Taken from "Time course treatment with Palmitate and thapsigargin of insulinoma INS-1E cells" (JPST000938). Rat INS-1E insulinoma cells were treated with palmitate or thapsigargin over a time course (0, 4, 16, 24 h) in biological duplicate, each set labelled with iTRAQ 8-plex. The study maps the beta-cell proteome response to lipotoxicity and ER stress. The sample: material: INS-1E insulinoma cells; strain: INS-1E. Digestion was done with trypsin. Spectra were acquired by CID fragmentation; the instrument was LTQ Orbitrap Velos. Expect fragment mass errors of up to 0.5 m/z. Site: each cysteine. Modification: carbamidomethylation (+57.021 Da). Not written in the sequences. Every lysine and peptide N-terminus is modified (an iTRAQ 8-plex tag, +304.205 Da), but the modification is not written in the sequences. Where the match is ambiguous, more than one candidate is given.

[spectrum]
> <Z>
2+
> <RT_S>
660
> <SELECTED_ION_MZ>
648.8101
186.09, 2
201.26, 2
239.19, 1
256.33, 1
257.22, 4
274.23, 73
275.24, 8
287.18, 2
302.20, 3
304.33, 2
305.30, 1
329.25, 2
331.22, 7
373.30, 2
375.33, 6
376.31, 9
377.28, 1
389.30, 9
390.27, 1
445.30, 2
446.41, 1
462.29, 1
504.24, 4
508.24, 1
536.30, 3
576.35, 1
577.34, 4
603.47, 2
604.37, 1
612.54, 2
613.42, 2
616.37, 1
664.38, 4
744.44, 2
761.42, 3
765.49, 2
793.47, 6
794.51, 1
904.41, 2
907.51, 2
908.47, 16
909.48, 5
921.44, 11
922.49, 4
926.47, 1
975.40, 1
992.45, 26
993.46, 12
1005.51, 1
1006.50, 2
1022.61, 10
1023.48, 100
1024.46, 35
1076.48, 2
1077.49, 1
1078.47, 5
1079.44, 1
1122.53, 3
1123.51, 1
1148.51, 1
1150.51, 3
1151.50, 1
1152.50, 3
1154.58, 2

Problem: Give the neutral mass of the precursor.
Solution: The calculation (m/z − 1.00728) × 2 returns 1295.606 Da.

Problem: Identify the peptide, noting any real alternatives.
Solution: ACQEDDVR, 99%

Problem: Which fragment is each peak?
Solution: b6 at 1023.48; y2 at 274.23; b6 iso1 at 1024.46; b5 at 908.47; y7 at 921.44; b1 at 376.31; y3 at 389.30; b4 at 793.47; b5 iso1 at 909.48; y2-NH3 at 257.22; y7 iso1 at 922.49; y4 at 504.24; b3 at 664.38; b2 at 536.30; b7 at 1122.53; y6 at 761.42; b6-NH3 at 1006.50; y7-NH3 at 904.41; b1 iso1 at 377.28; b7 iso1 at 1123.51; y3 iso1 at 390.27; b4 iso1 at 794.51

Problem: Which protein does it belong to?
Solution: Integrator complex subunit 3 (Ints3, D3ZUT9, Rattus norvegicus), residues 753 to 760 (shared; other genes: 1).

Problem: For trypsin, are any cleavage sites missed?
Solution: None.

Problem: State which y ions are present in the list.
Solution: y2, y3, y4, y6 and y7.